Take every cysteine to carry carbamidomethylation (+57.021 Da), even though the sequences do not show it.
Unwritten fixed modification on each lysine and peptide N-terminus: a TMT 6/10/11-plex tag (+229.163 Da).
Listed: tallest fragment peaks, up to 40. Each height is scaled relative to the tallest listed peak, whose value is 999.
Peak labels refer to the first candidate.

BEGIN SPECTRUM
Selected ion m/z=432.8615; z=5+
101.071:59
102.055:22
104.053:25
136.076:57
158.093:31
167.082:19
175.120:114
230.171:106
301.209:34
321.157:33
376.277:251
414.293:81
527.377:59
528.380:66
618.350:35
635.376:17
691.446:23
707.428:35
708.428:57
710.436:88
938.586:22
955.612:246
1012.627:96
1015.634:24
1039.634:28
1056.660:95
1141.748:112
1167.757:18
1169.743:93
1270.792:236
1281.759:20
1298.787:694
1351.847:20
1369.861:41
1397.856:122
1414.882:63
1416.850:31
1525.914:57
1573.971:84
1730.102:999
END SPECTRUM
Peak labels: 376.277 = y1; 635.376 = y3; 955.612 = b4; 1056.660 = b5; 1169.743 = b6; 1298.787 = b7; 1397.856 = b8; 1525.914 = b9; 618.350 = y3-NH3; 938.586 = b4-NH3; 1039.634 = b5-NH3; 1281.759 = b7-NH3; 1141.748 = a6; 1270.792 = a7; 1369.861 = a8; 101.071 = Imm-Q; 102.055 = Imm-E; 104.053 = Imm-M; 230.171 = tag ion
Assignment: RKPDTIEVQQMK
P(correct): 0.99
PTMs: only the fixed ones
Elemental formula: C86[13C]12H169N22[15N]3O26S
Monoisotopic mass: 2159.2705 Da
Precursor error: +0.3 ppm

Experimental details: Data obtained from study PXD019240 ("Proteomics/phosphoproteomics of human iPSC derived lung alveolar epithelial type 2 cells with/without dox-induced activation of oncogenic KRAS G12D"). Species of origin: Homo sapiens. Proteolysis: trypsin. The measurements were made on Q Exactive HF-X. Multiply charged fragments may be listed at their singly charged m/z, since the data were charge-deconvoluted.